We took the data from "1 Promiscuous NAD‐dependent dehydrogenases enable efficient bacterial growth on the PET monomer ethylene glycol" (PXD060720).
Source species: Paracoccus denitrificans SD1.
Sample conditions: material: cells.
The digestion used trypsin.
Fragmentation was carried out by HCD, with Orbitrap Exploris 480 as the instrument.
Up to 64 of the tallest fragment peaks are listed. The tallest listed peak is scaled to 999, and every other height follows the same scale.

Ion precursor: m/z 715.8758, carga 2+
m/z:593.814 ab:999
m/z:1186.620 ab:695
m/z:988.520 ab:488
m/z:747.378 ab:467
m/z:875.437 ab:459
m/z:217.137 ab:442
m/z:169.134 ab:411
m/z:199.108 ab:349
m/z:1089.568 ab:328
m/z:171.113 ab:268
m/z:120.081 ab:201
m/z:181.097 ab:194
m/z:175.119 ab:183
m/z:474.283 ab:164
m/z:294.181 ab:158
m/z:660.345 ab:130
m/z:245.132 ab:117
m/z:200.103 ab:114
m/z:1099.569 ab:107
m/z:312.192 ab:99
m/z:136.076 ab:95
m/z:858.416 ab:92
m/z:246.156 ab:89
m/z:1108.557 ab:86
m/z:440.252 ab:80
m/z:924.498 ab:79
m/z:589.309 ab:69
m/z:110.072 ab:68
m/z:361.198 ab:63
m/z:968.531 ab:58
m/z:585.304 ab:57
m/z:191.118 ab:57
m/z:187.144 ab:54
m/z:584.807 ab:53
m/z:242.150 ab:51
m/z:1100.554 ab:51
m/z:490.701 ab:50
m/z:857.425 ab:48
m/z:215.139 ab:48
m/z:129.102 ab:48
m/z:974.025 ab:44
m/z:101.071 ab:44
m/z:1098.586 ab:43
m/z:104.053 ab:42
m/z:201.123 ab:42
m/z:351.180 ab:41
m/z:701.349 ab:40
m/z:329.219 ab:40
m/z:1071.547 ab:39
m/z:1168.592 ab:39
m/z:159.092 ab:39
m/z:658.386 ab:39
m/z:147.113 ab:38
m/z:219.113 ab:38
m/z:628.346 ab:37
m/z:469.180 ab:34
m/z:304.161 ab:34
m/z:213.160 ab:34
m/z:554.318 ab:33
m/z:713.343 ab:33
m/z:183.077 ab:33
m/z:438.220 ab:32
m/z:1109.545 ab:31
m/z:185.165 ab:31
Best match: LMPTLQSADLWR 0.99
Modifications: none; Error: -1.2 ppm; Matched intensity: 74%; Cleavages seen: 10 of 11; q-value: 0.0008; Protein's organism: Paracoccus denitrificans; Cleavage: one end was not made by the enzyme
What each peak is:
mz,ion
593.814,y10^2
1186.620,y10
988.520,y8
747.378,y6
875.437,y7
217.137,a2
199.108,int PT
1089.568,y9
171.113,int PT-28
181.097,int PT-18
175.119,y1
474.283,y3
294.181,int PTL-18
660.345,y5
245.132,b2
312.192,int PTL
858.416,y7-17
440.252,int PTLQ
589.309,y4
361.198,y2
585.304,y10-17^2
187.144,int TL-28
584.807,y10-18^2
242.150,int LQ
857.425,y7-18
215.139,int TL
101.071,immonium Q
104.053,immonium M
159.092,immonium W
438.220,y7^2